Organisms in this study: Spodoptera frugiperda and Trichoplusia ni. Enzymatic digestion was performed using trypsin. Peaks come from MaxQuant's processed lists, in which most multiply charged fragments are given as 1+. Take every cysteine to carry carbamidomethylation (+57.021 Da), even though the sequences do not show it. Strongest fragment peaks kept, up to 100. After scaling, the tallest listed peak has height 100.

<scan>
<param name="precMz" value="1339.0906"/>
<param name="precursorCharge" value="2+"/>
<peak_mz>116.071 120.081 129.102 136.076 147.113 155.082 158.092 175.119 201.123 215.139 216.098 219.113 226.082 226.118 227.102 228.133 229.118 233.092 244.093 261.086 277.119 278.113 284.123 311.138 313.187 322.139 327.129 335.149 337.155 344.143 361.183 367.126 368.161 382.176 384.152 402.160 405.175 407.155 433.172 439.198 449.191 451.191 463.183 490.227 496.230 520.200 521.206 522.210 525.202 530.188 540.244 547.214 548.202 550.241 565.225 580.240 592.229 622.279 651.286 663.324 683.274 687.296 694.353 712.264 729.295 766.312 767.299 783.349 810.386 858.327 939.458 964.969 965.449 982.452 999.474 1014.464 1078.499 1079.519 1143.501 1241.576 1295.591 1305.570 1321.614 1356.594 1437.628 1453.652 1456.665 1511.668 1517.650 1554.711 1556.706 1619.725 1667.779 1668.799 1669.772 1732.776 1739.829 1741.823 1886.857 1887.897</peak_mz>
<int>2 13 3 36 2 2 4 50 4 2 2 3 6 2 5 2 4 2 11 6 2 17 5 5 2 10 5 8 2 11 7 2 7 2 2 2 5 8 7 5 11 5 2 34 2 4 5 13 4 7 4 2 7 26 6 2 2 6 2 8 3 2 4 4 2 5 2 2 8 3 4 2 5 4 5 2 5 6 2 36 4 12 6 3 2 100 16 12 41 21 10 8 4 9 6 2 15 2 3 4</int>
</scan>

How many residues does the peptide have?
22 amino acid residues.

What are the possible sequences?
{"YNETGYFALTPDYGM[+15.9949]QFITNCR": "99%"}

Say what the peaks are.
175.12 y1, 335.15 y2, 449.19 y3, 550.24 y4, 663.32 y5, 810.39 y6, 1305.57 y10, 1517.65 y12, 278.11 b2, 407.16 b3, 565.23 b5, 158.09 y1-NH3, 1241.58 y10-CH4SO, 1356.59 y11-CH4SO, 1453.65 y12-CH4SO, 1667.78 y14-CH4SO, 261.09 b2-NH3, 547.21 b5-H2O, 548.20 b5-NH3, 858.33 b7-NH3, 1143.50 b10-NH3, 322.14 int TGY, 368.16 int GYF, 382.18 int YFA, 402.16 int NETG, 433.17 int PDYG, 439.20 int GYFA, 120.08 imm(F), 136.08 imm(Y)

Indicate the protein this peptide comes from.
STAM-binding protein-like A (LOC118268227, A0A9R0D388, Spodoptera frugiperda), residues 353 to 374; it is shared, with other genes numbering 1.

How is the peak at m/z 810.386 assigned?
At m/z 810.386 the ion is y6, which denotes the last 6 residues (FITNCR), charge 1+.